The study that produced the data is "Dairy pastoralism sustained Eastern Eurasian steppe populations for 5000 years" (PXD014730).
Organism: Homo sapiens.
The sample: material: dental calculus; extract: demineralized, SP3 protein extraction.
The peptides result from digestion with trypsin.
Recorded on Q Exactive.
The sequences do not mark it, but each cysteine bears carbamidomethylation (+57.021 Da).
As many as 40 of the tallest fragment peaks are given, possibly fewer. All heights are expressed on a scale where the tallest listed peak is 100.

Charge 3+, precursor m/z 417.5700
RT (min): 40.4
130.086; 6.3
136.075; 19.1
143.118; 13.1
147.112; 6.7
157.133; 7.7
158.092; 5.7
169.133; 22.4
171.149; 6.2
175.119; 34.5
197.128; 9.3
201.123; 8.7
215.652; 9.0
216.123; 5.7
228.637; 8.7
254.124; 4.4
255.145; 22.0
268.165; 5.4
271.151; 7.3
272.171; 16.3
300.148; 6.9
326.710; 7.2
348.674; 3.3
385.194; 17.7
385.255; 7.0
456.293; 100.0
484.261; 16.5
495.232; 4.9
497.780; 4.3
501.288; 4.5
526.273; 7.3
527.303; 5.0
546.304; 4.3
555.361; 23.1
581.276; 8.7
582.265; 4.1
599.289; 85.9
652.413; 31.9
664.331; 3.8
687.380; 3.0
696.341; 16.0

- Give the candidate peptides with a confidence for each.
  NRNVN(+0.98)PVALPR (confident)

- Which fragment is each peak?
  {"y1-NH3": 158.092, "internal-PV-CO": 169.133, "y1": 175.119, "internal-PV": 197.128, "b2-NH3": 254.124, "y2-NH3": 255.145, "internal-PVA": 268.165, "b2": 271.151, "y2": 272.171, "b5++": 300.148, "y6++": 326.710, "b6++": 348.674, "b3": 385.194, "y3": 385.255, "y4": 456.293, "b4": 484.261, "y5": 555.361, "b5-H2O": 581.276, "b5-NH3": 582.265, "b5": 599.289, "y6": 652.413, "b6": 696.341}

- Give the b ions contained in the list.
  b2, b3, b4, b5 and b6.

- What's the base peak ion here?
  The peak at m/z 456.293 is assigned to y4, which represents the last 4 residues (ALPR), charge 1+.